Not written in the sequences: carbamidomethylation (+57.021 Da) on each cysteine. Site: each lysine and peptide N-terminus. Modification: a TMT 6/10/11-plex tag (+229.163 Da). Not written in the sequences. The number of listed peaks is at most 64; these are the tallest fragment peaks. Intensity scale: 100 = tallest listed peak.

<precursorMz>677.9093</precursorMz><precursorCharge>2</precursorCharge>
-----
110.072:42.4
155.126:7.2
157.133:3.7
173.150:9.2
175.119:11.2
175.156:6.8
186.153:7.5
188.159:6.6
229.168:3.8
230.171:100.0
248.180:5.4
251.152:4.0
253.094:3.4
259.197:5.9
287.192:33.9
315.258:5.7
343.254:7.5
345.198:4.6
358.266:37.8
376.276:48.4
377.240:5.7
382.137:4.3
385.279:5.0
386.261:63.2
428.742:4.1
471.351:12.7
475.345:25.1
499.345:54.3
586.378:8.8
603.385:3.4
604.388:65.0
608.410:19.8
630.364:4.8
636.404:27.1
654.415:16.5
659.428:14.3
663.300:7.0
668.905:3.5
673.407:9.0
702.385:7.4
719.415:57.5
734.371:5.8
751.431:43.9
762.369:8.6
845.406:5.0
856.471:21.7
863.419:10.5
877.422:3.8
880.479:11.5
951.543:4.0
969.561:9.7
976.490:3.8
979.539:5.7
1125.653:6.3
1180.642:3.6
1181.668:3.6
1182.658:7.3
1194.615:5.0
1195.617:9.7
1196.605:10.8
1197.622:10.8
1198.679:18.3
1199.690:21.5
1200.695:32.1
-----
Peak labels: imm H (110.072), tag ion (230.171), internal-LH (251.152), internal-HN[Deamidated] (253.094), a1+ (259.197), b1+ (287.192), a2+ (358.266), y1+ (376.276), internal-HN[Deamidated]E (382.137), b2+ (386.261), y5++ (428.742), a3+ (471.351), y2+ (475.345), b3+ (499.345), y3-H2O+ (586.378), y3+ (604.388), a4+ (608.410), b4+ (636.404), p-H2O++ (668.905), y4-NH3+ (702.385), y4+ (719.415), b5+ (751.431), y5+ (856.471), b6+ (880.479), y6-H2O+ (951.543), y6+ (969.561), b7+ (979.539)
Best match: GVLHN[Deamidated]EVK, probability 99%
PTMs: deamidation on N5; Elemental formula: C55[13C]8H105N13[15N]2O17; Error: +1.4 ppm; Share of listed intensity explained: 70%; Cleavages seen: 7 of 7; Protein: Proteoglycan 4 (PRG4, Q92954); Protein positions: 1331-1338; Protein's organism: Homo sapiens; Precursor neutral mass: 1353.804 Da; Residues whose order the peaks leave open: none

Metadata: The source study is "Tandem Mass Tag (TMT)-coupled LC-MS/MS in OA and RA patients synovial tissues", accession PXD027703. Origin (species): Homo sapiens. Recorded for this sample: run type: fraction series; material: synovial tissue; mixed groups: rheumatoid arthritis pools and osteoarthritis pools; extract: high pH reversed-phase peptide fraction. Digestion protease: trypsin. Setup: Q Exactive, HCD.